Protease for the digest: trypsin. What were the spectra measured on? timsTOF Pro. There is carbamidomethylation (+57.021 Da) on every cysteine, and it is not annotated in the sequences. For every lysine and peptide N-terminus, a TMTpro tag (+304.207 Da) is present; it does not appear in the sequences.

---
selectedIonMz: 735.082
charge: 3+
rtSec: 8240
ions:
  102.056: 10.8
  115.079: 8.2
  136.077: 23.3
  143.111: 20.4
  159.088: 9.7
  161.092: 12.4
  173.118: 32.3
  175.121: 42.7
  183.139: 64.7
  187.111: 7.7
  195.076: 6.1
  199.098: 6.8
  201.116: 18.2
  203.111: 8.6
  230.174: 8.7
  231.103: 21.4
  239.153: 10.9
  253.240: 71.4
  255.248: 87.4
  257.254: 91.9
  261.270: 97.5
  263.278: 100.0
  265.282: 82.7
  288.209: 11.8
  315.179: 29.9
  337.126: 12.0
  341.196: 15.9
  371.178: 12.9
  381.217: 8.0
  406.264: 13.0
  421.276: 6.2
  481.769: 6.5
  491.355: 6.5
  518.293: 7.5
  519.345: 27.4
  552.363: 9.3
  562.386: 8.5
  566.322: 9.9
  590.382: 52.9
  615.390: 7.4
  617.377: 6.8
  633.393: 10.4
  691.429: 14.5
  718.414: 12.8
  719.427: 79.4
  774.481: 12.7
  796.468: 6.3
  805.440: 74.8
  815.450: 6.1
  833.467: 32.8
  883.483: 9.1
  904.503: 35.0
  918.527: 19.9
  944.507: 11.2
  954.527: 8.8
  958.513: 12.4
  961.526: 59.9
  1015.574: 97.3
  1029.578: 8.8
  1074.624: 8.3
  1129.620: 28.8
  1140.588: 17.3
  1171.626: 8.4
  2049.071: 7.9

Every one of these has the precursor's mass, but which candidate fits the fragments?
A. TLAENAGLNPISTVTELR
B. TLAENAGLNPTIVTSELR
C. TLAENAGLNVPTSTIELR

Option: A; peptide: TLAENAGLNPISTVTELR. The b and y ion matches total 15 for A, 12 for B and 12 for C.

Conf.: 99%
Explained peaks: immonium E = 102.056, y1 = 175.121, b1 = 406.264, a2 = 491.355, y4 = 518.293, b2 = 519.345, a3 = 562.386, b3 = 590.382, a4 = 691.429, y6 = 718.414, b4 = 719.427, y7 = 805.440, b5-H2O = 815.450, b5 = 833.467, b6 = 904.503, y8 = 918.527, b7-NH3 = 944.507, b7 = 961.526, y9 = 1015.574, b8 = 1074.624, y10 = 1129.620, b9-NH3 = 1171.626